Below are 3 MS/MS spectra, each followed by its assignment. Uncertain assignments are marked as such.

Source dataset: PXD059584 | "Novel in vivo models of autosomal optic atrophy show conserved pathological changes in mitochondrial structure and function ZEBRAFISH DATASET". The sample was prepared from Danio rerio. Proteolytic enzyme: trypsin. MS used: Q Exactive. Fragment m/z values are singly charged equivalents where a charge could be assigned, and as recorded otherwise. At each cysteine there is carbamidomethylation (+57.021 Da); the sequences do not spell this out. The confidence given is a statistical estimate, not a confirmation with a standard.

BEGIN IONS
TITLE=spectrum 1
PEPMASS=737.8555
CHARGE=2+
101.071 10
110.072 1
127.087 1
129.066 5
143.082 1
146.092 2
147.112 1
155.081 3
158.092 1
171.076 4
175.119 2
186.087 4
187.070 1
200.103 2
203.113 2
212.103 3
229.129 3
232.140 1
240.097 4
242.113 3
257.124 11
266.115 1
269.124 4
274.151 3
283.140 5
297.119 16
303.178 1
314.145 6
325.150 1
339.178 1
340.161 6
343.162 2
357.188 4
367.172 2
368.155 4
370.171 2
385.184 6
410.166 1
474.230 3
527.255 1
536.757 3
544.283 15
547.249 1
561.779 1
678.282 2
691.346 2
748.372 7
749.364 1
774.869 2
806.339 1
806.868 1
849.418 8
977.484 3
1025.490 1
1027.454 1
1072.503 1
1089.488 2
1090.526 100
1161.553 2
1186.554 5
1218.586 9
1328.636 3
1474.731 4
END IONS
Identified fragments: 175.119 y_1, 232.140 y_2, 303.178 y_3, 544.283 y_6, 691.346 y_7, 748.372 y_8, 849.418 y_9, 977.484 y_11, 1090.526 y_12, 1161.553 y_13, 1218.586 y_14, 129.066 b_2, 257.124 b_3, 314.145 b_4, 385.184 b_5, 158.092 y_1-NH3, 357.188 y_4-NH3, 527.255 y_6-NH3, 536.757 y_12-H2O++, 1328.636 y_15-H2O, 240.097 b_3-NH3, 297.119 b_4-NH3, 367.172 b_5-H2O, 368.155 b_5-NH3, 1027.454 b_12-NH3, 101.071 a_2, 229.129 a_3, 143.082 internal AA, 171.076 internal P[+15.9949]G, 186.087 internal QG, 200.103 internal AQ, 242.113 internal GAP[+15.9949], 343.162 internal P[+15.9949]GAT, 370.171 internal QGAP[+15.9949], 547.249 internal P[+15.9949]GATGF
Rank 1: GAQGAP[+15.9949]GATGFP[+15.9949]GAAGR
Confidence in the match: 75%
Alternative assignments: none

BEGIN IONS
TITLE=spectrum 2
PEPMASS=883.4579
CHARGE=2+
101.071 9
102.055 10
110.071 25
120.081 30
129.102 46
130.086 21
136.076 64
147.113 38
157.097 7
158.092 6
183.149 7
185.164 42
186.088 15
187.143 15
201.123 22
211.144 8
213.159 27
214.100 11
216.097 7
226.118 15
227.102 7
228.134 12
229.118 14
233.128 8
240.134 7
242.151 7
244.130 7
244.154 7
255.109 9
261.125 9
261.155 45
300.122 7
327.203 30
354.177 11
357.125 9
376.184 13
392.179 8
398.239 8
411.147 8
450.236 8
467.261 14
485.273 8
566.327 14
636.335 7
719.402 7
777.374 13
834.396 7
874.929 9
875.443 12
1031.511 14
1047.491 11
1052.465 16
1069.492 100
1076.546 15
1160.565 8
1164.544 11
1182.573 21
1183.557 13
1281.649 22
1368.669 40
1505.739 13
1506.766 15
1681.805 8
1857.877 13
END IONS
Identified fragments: 147.113 y_1, 261.155 y_2, 376.184 y_3, 636.335 y_5, 1069.492 y_9, 1182.573 y_10, 1281.649 y_11, 1368.669 y_12, 777.374 y_14++, 213.159 b_2, 327.203 b_3, 398.239 b_4, 485.273 b_5, 129.102 y_1-H2O, 130.086 y_1-NH3, 244.130 y_2-NH3, 1052.465 y_9-NH3, 467.261 b_5-H2O, 566.327 b_6-H2O, 185.164 a_2, 158.092 internal NA-CO, 183.149 internal IP-CO, 186.088 internal NA, 201.123 internal ID-CO, 211.144 internal IP, 228.134 internal LN, 229.118 internal ID, 101.071 imm(Q), 120.081 imm(F)
Rank 1: VLNASVIPEGQFIDNK + a sodium ion in place of a proton (+21.982 Da) (site open)
Confidence in the match: 90%
Alternative assignments: none

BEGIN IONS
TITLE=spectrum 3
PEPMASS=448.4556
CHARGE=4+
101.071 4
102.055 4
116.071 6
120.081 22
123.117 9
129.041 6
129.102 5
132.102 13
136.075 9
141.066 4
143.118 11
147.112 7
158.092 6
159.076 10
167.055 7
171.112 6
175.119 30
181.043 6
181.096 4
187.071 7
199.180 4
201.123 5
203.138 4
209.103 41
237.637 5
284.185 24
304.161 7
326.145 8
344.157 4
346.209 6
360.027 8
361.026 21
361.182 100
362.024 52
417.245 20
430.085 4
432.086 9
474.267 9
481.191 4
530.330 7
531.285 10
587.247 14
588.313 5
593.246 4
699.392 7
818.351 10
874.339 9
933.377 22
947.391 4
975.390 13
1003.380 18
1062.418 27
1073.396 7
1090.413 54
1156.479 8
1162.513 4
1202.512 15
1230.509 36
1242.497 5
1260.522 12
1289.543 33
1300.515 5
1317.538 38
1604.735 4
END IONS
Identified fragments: 175.119 y_1, 304.161 y_2, 361.182 y_3, 181.096 y_3++, 474.267 y_4, 237.637 y_4++, 531.285 y_5, 588.313 y_6, 1604.735 y_14, 187.071 b_2, 1090.413 b_9, 1260.522 b_11, 1317.538 b_12, 158.092 y_1-NH3, 344.157 y_3-NH3, 1073.396 b_9-NH3, 1300.515 b_12-NH3, 159.076 a_2, 1062.418 a_9, 1289.543 a_12, 143.118 internal LG-CO, 171.112 internal LG, 101.071 imm(Q), 102.055 imm(E), 120.081 imm(F), 136.075 imm(Y)
Rank 1: DAFQNAYLELGGLGER plus a calcium ion in place of two protons (+37.947 Da), site not determined
Confidence in the match: 90%
Alternative assignments: none